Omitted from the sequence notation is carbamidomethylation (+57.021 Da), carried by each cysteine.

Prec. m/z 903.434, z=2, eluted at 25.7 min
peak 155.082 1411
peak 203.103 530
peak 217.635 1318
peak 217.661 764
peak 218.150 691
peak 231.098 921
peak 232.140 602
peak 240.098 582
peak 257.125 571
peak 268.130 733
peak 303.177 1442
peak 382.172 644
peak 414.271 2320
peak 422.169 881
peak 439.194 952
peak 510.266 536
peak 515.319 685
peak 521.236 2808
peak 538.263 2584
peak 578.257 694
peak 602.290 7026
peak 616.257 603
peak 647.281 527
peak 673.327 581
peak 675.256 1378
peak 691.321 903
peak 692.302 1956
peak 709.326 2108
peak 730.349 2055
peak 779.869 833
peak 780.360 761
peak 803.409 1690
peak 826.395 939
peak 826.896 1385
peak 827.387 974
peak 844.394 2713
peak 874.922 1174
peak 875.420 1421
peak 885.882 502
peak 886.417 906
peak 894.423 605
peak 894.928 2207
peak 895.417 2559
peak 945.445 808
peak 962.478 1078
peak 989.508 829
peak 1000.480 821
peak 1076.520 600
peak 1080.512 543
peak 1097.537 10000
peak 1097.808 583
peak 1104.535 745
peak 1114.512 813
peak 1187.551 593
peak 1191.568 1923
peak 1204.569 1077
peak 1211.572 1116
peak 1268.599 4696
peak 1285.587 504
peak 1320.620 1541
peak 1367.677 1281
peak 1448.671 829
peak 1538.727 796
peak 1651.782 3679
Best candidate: GPP[+15.9949]GNVGNPGVNGAP[+15.9949]GEAGR
Posterior probability: 75%
Alternatives: other (confidence 25%)
Identified fragments:
peak 155.082 1411 b2
peak 203.103 530 n/a
peak 217.635 1318 n/a
peak 217.661 764 n/a
peak 218.150 691 n/a
peak 231.098 921 n/a
peak 232.140 602 y2
peak 240.098 582 n/a
peak 257.125 571 n/a
peak 268.130 733 b3
peak 303.177 1442 y3
peak 382.172 644 PP[+15.9949]GN internal
peak 414.271 2320 n/a
peak 422.169 881 b5-NH3
peak 439.194 952 b5
peak 510.266 536 a6
peak 515.319 685 n/a
peak 521.236 2808 b6-NH3
peak 538.263 2584 b6
peak 578.257 694 b7-NH3
peak 602.290 7026 y6
peak 616.257 603 n/a
peak 647.281 527 n/a
peak 673.327 581 y7
peak 675.256 1378 n/a
peak 691.321 903 b8-H2O
peak 692.302 1956 b8-NH3
peak 709.326 2108 b8
peak 730.349 2055 y8
peak 779.869 833 n/a
peak 780.360 761 n/a
peak 803.409 1690 n/a
peak 826.395 939 y18++
peak 826.896 1385 y18++ M+1
peak 827.387 974 n/a
peak 844.394 2713 y9
peak 874.922 1174 y19++
peak 875.420 1421 y19++ M+1
peak 885.882 502 n/a
peak 886.417 906 n/a
peak 894.423 605 precursor-H2O++
peak 894.928 2207 precursor-NH3++
peak 895.417 2559 n/a
peak 945.445 808 b11-NH3
peak 962.478 1078 b11
peak 989.508 829 n/a
peak 1000.480 821 y11
peak 1076.520 600 b12
peak 1080.512 543 y12-NH3
peak 1097.537 10000 y12
peak 1097.808 583 n/a
peak 1104.535 745 n/a
peak 1114.512 813 n/a
peak 1187.551 593 b14-NH3
peak 1191.568 1923 n/a
peak 1204.569 1077 b14
peak 1211.572 1116 y13
peak 1268.599 4696 y14
peak 1285.587 504 n/a
peak 1320.620 1541 n/a
peak 1367.677 1281 y15
peak 1448.671 829 n/a
peak 1538.727 796 y17
peak 1651.782 3679 y18

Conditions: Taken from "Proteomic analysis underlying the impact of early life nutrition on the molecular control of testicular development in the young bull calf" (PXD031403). Species of origin: Bos taurus. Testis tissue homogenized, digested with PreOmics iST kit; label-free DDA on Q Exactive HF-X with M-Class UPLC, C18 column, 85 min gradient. Digestion enzyme: trypsin. How were the ions fragmented? By HCD.